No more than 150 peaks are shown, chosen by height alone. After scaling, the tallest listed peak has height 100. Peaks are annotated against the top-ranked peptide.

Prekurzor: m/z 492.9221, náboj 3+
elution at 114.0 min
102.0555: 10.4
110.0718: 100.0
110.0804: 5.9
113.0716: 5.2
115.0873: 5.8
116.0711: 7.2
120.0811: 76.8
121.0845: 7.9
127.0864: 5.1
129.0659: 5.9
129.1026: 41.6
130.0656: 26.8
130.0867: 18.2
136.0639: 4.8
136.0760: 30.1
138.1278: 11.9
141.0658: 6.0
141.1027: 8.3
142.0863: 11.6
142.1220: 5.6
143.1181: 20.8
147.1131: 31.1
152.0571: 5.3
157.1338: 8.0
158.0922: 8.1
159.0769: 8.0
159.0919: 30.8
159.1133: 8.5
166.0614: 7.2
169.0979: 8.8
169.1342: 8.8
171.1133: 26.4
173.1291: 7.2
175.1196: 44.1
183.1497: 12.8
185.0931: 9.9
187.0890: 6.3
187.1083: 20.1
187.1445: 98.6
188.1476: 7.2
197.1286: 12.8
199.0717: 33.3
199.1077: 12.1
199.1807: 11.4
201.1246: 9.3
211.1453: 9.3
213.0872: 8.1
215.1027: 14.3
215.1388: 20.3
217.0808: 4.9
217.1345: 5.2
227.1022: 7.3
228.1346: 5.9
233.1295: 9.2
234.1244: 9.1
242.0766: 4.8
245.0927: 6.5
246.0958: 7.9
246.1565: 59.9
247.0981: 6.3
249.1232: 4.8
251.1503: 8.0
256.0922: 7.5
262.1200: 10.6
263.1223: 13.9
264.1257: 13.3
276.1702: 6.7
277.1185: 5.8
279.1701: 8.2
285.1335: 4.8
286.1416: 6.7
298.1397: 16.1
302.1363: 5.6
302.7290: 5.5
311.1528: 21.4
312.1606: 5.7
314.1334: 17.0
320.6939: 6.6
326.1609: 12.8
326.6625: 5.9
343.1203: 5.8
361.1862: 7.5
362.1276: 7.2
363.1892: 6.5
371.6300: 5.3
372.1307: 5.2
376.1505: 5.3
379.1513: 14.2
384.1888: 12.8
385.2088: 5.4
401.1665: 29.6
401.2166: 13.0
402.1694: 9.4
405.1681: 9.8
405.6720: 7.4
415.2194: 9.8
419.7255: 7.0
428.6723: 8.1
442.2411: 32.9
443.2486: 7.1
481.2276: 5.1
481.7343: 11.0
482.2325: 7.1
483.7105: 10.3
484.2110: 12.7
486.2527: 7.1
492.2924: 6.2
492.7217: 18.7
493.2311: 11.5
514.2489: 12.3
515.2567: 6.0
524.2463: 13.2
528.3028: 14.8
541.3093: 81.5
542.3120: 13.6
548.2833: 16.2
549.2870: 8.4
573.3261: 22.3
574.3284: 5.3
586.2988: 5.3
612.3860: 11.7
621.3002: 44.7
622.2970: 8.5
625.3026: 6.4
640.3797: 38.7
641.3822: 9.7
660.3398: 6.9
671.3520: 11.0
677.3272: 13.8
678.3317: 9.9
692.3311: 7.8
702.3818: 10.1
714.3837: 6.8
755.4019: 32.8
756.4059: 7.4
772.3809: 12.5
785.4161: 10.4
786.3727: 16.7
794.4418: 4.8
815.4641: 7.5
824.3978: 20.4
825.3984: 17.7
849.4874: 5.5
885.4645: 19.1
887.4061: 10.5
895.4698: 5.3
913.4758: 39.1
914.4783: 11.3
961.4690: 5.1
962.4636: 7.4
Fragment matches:
| m/z | ion |
|---|---|
| 136.0760 | imm(Y) |
| 158.0922 | y1-NH3 |
| 159.0919 | imm(W) |
| 159.1133 | a1 |
| 175.1196 | y1 |
| 199.1077 | b3-H2O(2+) |
| 246.1565 | y2 |
| 302.1363 | b2 |
| 311.1528 | y5(2+) |
| 361.1862 | y3 |
| 415.2194 | b3 |
| 419.7255 | b7-H2O(2+) |
| 524.2463 | y4 |
| 528.3028 | b4 |
| 621.3002 | y5 |
| 692.3311 | y6 |
| 714.3837 | b5 |
| 785.4161 | b6 |
Ranked matches:
1) K(cm)DLLWAAPYDAR | 0.65
Neutral mass: 1475.744 Da

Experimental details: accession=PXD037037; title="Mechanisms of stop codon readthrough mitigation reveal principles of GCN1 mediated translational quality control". Species in the dataset: Caenorhabditis elegans and Homo sapiens. Digestion protease: trypsin. Run on Q Exactive HF, fragmented with HCD.